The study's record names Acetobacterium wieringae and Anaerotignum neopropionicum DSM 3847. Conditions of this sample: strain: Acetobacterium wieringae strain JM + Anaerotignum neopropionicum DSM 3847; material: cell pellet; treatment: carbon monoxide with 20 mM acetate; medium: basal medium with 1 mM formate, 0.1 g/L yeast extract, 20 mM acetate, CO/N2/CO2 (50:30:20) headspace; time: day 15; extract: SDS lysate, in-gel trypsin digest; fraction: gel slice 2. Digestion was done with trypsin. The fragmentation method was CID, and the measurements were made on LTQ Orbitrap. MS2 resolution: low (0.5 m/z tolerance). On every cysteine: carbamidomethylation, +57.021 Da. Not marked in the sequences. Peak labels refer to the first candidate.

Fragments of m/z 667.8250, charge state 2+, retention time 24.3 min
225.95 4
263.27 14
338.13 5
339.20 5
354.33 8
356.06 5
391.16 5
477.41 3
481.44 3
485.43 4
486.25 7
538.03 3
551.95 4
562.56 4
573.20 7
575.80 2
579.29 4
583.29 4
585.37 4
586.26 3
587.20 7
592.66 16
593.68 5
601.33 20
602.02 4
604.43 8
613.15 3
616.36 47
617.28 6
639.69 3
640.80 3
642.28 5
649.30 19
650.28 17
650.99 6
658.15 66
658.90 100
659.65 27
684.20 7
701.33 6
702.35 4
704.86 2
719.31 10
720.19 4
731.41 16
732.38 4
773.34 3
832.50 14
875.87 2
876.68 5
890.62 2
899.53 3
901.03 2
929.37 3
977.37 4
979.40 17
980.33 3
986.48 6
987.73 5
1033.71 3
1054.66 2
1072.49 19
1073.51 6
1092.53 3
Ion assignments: {"y2": 263.27, "b3-H2O": 338.13, "b3-NH3": 339.20, "y3": 391.16, "b4-H2O": 485.43, "b4-NH3": 486.25, "b5": 604.43, "y5": 616.36, "y5+i": 617.28, "prec-H2O^2": 658.90, "b6-H2O": 701.33, "b6": 719.31, "b6+i": 720.19, "y6": 731.41, "y6+i": 732.38, "y7": 832.50, "y8": 979.40, "y8+i": 980.33, "b9-H2O": 1054.66, "b9": 1072.49, "b9+i": 1073.51, "y9": 1092.53}
First choice: QNIFTDPQKPM[Oxidation]
Confidence: 99%
Modifications: oxidation on M11
Molecular formula: C58H91N15O19S
Intensity explained: 49%
Measured neutral mass: 1333.635 Da
Peptide ends: one end was not made by the enzyme
Residues the ladder does not order: Q1-N2, P7-Q8, P10-M11